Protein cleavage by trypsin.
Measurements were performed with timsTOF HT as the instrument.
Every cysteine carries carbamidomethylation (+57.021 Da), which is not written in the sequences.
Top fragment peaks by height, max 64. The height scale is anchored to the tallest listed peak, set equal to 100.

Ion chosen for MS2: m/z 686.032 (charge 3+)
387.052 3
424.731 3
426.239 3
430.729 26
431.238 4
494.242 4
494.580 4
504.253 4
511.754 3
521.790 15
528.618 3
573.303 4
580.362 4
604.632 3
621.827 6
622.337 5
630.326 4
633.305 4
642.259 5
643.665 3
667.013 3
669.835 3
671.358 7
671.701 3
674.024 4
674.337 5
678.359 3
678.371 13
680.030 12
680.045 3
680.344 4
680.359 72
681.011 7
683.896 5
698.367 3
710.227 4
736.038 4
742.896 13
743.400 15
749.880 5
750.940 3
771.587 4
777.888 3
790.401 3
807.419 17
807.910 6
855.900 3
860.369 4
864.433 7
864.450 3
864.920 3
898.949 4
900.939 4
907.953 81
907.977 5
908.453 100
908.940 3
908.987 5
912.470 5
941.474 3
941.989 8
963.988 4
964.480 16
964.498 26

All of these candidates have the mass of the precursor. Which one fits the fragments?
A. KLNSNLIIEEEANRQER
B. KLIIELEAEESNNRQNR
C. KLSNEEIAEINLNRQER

Pick C, KLSNEEIAEINLNRQER. Number of matched b and y ions: 4 for A, 3 for B and 9 for C.

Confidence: 0.99
Fragment matches: b4-NH3 (426.239); y8^2+ (521.790); y10^2+ (621.827); y11^2+ (678.371); p-H2O^3+ (680.030); p-NH3^3+ (680.359); y12^2+ (742.896); y12^2+ isotope (743.400); y13^2+ (807.419); y14^2+ (864.433); y15-H2O^2+ (898.949); y15^2+ (907.953); y15^2+ isotope (908.453); y7-NH3 (912.470); b16^2+ (941.474); y16^2+ (964.498)